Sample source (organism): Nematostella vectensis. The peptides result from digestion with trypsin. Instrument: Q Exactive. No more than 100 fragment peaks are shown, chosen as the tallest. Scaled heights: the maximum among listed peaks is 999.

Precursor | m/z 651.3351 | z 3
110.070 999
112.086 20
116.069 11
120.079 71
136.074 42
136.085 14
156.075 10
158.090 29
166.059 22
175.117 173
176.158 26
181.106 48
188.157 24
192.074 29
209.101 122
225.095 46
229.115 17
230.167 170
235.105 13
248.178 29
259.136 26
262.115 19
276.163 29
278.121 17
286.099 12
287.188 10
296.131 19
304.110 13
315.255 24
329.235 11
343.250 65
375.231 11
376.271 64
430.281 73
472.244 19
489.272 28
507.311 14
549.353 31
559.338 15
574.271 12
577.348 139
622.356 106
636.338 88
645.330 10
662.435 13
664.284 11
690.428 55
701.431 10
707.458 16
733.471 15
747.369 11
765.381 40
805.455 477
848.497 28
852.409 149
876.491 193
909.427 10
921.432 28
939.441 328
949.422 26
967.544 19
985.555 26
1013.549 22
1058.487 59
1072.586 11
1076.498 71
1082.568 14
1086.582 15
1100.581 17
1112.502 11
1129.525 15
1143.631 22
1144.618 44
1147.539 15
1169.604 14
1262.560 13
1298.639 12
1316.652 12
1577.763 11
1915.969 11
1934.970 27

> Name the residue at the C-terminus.
R = arginine.

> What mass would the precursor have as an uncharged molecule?
The calculation (m/z − 1.00728) × 3 returns 1950.983 Da.

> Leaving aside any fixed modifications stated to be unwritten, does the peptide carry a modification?
Yes, namely a TMT 6/10/11-plex tag on the N-terminus.

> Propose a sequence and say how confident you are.
1. [TMT6plex]-LSFLDAHSSEFNVTR: 99%

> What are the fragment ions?
175.12 y1, 276.16 y2, 375.23 y3, 489.27 y4, 636.34 y5, 765.38 y6, 852.41 y7, 939.44 y8, 1076.50 y9, 1147.54 y10, 574.27 y10^2+, 1262.56 y11, 343.25 b1, 430.28 b2, 577.35 b3, 690.43 b4, 805.46 b5, 876.49 b6, 1013.55 b7, 1100.58 b8, 1316.65 b10, 1577.76 b12, 158.09 y1-NH3, 259.14 y2-NH3, 472.24 y4-NH3, 747.37 y6-H2O, 921.43 y8-H2O, 1058.49 y9-H2O, 1129.53 y10-H2O, 559.34 b3-H2O, 1082.57 b8-H2O, 1169.60 b9-H2O, 1298.64 b10-H2O, 315.26 a1, 549.35 a3, 662.44 a4, 848.50 a6, 985.56 a7, 1072.59 a8, 645.33 p-H2O^3+, 181.11 int. AH-CO, 209.10 int. AH, 225.10 int. HS, 229.12 int. LD, 235.11 int. SF, 262.12 int. FN, 278.12 int. AHS-H2O, 286.10 int. SSE-H2O, 296.13 int. AHS, 304.11 int. SSE, 110.07 immonium H, 112.09 immonium R-NH3, 120.08 immonium F, 230.17 tag ion